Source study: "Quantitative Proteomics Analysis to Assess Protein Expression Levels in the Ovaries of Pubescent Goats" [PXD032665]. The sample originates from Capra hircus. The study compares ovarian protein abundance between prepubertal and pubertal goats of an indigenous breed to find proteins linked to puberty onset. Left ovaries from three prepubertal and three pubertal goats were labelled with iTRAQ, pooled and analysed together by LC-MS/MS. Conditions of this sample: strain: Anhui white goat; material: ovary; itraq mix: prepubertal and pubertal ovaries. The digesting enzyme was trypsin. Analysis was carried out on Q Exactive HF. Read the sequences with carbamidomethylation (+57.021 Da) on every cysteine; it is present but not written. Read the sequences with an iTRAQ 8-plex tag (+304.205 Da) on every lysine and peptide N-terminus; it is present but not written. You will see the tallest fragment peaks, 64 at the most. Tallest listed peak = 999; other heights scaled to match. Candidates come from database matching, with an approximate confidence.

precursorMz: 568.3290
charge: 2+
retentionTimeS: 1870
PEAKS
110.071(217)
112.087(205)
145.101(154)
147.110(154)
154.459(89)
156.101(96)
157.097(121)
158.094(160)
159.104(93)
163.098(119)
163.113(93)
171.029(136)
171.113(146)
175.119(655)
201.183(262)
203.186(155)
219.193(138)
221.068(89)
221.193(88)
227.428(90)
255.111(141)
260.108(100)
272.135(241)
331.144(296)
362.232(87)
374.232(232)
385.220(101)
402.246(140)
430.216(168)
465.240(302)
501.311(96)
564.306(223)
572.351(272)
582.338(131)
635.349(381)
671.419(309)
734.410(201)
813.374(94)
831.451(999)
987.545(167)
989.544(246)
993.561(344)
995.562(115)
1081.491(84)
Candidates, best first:
1) CVAVLNR (secure)
PTMs: only the fixed ones
Chemical formula: C41[13C]7H86N15[15N]O13S
Calculated mass: 1134.6486 Da
Explained intensity: 38%
Bonds covered: 5 of 6
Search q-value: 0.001
Neutral mass: 1134.643 Da
Residues the ladder does not order: L5-N6
Assigned peaks:
ion	m/z
imm. R-NH3	112.087
y1-NH3	158.094
y1	175.119
y2-NH3	272.135
y3-NH3	385.220
y3	402.246
b1	465.240
y4	501.311
b2	564.306
y5	572.351
b3	635.349
y6	671.419
b4	734.410